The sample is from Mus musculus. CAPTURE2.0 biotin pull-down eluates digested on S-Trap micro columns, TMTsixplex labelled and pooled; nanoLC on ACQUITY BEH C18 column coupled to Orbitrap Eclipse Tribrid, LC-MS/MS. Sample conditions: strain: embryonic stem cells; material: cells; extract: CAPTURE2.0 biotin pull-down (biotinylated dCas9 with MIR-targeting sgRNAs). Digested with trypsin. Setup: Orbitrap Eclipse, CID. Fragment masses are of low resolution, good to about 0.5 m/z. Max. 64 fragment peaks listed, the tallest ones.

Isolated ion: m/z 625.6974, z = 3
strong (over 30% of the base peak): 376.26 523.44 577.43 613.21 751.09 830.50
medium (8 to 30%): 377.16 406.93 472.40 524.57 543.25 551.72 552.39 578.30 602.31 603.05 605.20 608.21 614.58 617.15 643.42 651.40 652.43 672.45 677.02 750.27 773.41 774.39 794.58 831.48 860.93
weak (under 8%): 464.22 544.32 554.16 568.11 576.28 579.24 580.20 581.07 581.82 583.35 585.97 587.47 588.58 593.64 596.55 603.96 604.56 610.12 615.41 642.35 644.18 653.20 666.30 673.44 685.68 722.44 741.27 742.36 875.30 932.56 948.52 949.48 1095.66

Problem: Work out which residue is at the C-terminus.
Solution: K (lysine).

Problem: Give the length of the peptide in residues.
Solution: Residues: 13.

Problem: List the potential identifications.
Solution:
- [+229.1629]-MVVITGPPEAQFK[+229.1629], 99%

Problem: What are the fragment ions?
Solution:
* 376.26 = y1
* 377.16 = y1 M+1
* 406.93 = b6-18^2+
* 523.44 = y2 or y7^2+
* 551.72 = y8^2+
* 577.43 = b9^2+
* 602.31 = y9^2+
* 613.21 = b10^2+
* 651.40 = y3
* 652.43 = y3 M+1
* 672.45 = b4
* 673.44 = b4 M+1
* 677.02 = b11^2+
* 722.44 = y4
* 750.27 = b12^2+
* 773.41 = b5
* 774.39 = b5 M+1
* 830.50 = b6
* 831.48 = b6 M+1
* 948.52 = y6
* 949.48 = y6 M+1

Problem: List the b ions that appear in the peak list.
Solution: b4, b5, b6, b9, b10, b11 and b12.

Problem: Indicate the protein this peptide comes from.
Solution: Insulin-like growth factor 2 mRNA-binding protein 1 (Igf2bp1, O88477), residues 453 to 465.

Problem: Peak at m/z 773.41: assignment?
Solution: The peak at m/z 773.41 is the ion b5, which here means the first 5 residues (MVVIT), charge 1+.